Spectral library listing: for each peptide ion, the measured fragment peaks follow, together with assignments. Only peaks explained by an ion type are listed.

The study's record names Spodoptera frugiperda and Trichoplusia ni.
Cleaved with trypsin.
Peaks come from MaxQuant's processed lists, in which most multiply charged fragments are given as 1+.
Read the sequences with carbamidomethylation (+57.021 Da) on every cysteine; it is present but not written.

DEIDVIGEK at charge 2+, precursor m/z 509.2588
(129.102,24) y1-H2O
(130.086,13) y1-NH3
(147.113,29) y1
(217.082,100) a2
(245.077,62) b2
(270.181,16) internal-VIG
(328.186,21) internal-IDV
(333.177,60) y3
(446.261,40) y4
(545.329,22) y5
(660.356,52) y6
(773.440,24) y7
ID confidence: 99%